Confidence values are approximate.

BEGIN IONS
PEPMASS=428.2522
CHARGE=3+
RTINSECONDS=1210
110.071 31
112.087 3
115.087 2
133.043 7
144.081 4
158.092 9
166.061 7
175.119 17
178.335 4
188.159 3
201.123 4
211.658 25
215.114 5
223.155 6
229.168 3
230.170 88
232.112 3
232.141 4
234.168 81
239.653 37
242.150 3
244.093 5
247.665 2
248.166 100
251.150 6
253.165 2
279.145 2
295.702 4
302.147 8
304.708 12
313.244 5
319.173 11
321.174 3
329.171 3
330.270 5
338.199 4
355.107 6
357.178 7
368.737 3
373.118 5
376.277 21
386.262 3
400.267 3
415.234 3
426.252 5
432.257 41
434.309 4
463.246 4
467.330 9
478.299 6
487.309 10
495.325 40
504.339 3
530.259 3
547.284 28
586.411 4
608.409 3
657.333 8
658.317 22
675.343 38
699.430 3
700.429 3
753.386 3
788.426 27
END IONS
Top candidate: K[+229.1629]HLQDLSGR 70%; else [+229.1629]-KHLQDLSGR 30%
The site of the modification is ambiguous.
Taxon: Homo sapiens
Neutral mass: 1281.735 Da
Matched peaks, taking the likeliest candidate: 175.119 [y_1] | 232.141 [y_2] | 319.173 [y_3] | 432.257 [y_4] | 547.284 [y_5] | 675.343 [y_6] | 788.426 [y_7] | 463.246 [y_8²⁺] | 495.325 [b_2] | 248.166 [b_2²⁺] | 608.409 [b_3] | 304.708 [b_3²⁺] | 368.737 [b_4²⁺] | 426.252 [b_5²⁺] | 158.092 [y_1-NH3] | 215.114 [y_2-NH3] | 302.147 [y_3-NH3] | 415.234 [y_4-NH3] | 530.259 [y_5-NH3] | 657.333 [y_6-H2O] | 658.317 [y_6-NH3] | 329.171 [y_6-H2O²⁺] | 478.299 [b_2-NH3] | 239.653 [b_2-NH3²⁺] | 295.702 [b_3-H2O²⁺] | 330.270 [a_1] | 467.330 [a_2] | 201.123 [internal-LS] | 223.155 [internal-HL-CO] | 242.150 [internal-LQ] | 244.093 [internal-QD] | 251.150 [internal-HL] | 357.178 [internal-LQD] | 110.071 [Imm-H] | 112.087 [Imm-R-NH3] | 230.170 [whole tag]

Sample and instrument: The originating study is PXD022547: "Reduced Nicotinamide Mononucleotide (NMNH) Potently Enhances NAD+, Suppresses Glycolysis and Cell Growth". The biological material was derived from Homo sapiens. The sample: material: cultured cells. For digestion, trypsin was used. Recorded with HCD fragmentation (instrument: Orbitrap Fusion Lumos).